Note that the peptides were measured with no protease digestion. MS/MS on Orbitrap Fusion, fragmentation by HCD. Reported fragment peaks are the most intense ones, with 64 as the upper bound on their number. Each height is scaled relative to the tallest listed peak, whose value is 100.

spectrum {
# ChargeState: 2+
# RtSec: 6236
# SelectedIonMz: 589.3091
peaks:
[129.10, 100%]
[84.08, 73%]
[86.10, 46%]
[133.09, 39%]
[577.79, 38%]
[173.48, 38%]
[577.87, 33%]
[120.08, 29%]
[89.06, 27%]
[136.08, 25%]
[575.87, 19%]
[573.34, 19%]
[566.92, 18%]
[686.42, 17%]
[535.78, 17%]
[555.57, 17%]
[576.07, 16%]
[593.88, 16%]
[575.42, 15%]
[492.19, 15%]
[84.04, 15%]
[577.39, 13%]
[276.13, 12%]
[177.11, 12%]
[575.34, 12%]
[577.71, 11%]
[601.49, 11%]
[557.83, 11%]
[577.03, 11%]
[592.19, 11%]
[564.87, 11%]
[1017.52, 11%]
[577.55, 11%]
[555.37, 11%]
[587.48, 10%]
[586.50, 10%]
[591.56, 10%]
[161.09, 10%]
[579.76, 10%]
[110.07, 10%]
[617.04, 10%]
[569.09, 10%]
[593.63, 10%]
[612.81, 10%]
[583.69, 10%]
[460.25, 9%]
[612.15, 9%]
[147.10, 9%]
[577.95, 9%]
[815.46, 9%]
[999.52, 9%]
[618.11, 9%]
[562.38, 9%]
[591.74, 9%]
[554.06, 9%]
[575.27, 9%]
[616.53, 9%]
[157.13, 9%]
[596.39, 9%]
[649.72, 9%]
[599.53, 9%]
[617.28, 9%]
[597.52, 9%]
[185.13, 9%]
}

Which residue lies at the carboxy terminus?
Alanine (A)

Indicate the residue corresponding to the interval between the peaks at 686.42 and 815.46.
The separation is 129.04, consistent with glutamate (E) at residue mass 129.04.

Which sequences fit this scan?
{"ALFQLLEDSAA": "near certain"}

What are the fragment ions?
86.10 immonium L/I; 120.08 immonium F; 573.34 b(5); 686.42 b(6); 492.19 y(5); 84.04 immonium E-18; 1017.52 b(9); 161.09 y(2); 460.25 b(4); 815.46 b(7); 999.52 b(9)-18; 157.13 a(2); 185.13 b(2)